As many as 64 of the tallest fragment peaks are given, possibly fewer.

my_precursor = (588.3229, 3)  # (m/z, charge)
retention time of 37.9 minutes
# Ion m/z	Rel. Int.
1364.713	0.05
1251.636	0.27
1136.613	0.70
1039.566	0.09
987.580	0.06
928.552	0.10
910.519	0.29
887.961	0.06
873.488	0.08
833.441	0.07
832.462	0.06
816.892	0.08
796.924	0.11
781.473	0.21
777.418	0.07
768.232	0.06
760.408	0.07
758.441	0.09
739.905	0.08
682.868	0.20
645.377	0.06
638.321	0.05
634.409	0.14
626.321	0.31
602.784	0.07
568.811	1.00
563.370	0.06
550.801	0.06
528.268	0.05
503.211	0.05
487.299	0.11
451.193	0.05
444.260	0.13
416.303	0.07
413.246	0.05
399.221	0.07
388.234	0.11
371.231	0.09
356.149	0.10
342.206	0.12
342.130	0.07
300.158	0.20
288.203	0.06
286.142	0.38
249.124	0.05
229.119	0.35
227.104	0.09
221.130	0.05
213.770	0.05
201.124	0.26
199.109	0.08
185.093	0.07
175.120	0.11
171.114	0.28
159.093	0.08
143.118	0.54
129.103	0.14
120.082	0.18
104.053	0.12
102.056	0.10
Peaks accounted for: y1 +R at 175.120, y2 +L at 288.203, y3 +K at 416.303, y4 +F at 563.370, y5 +A at 634.409, y6 +F at 781.473, y7 +E at 910.519, y8 +E at 1039.566, y9 +P at 1136.613, y9++ at 568.811, y10 +D at 1251.636, y10++ at 626.321, y11 +L at 1364.713, y11++ at 682.868, y13++ +DL at 796.924, b2 +VA at 171.114, b3 +D at 286.142, b4 +L at 399.221, a2 at 143.118, a4 at 371.231, int. PE-CO at 199.109, int. DL-CO at 201.124, int. PE at 227.104, int. DL at 229.119, int. ADL at 300.158, int. DPE at 342.130, int. DLL at 342.206, int. PEE at 356.149, imm. E at 102.056, imm. F at 120.082
Best candidate: VADLLDPEEFAFKLR [almost certain, 99%]
PTMs: none
Formula: C82H127N19O24
Backbone bonds with an ion: 13 of 14
Protein: Adenylosuccinate synthetase (purA, A0A8S0WE23)
Protein positions: 147-161
Organism: Acididesulfobacillus acetoxydans
Observed mass: 1761.947 Da
Order taken from the database: V1-A2

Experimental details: Sample species: Acididesulfobacillus acetoxydans. Sample details: strain: DSM 29876; material: cells; medium: anoxic basal medium with glycerol and yeast extract; time: mid-exponential phase; treatment: nitrate as electron acceptor (20 mM nitrate). Protease used: trypsin. Mass spectrometer: Orbitrap Exploris 480. Fragmentation method: HCD.